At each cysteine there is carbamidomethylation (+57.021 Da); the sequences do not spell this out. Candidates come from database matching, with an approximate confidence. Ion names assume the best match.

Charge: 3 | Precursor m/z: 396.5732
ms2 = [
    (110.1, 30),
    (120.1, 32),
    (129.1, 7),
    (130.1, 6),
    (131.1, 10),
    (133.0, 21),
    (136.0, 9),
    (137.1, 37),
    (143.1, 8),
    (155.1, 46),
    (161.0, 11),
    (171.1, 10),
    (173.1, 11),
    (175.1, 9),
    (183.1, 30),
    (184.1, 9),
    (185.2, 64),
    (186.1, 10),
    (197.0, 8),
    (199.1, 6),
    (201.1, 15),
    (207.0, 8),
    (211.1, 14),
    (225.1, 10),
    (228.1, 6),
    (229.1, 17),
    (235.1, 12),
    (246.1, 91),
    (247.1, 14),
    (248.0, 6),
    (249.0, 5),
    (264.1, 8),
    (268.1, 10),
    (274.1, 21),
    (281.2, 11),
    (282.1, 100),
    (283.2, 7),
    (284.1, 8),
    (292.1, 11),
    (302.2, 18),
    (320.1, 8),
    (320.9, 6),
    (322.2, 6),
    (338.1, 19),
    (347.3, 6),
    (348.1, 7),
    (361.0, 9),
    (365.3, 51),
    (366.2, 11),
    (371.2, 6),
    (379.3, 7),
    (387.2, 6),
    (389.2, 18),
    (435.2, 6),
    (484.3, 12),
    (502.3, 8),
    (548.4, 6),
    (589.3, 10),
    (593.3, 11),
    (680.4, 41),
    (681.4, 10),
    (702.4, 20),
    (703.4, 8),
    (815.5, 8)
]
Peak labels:
- 110.1: H immonium
- 137.1: y1-H2O
- 155.1: y1
- 183.1: y3^2+
- 185.2: a2
- 235.1: y6^3+
- 268.1: y2
- 347.3: y3-H2O
- 365.3: y3
- 366.2: y3 iso1
- 484.3: y4-H2O
- 502.3: y4
- 589.3: y5
- 702.4: y6
- 703.4: y6 iso1
- 815.5: y7
Peptide matches: {"VICILSHPIK(+8.01)": "99%"}
PTMs: a heavy SILAC label on K10; Elemental formula: C48[13C]6H94N12[15N]2O13S; Calculated mass: 1186.6987 Da; Mass error: -0.8 ppm; Explained intensity: 34%; Bonds covered: 7 of 9; Species: Homo sapiens; Order not shown by the fragments: V1-C3

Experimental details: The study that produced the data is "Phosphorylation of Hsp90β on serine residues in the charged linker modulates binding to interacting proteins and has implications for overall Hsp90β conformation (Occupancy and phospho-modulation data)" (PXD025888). Species sampled: Homo sapiens. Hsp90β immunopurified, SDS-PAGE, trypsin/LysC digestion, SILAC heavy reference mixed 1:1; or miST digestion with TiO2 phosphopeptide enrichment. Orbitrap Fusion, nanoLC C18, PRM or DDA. These spectra were measured on Orbitrap Fusion. Expect fragment mass errors of up to 0.5 m/z.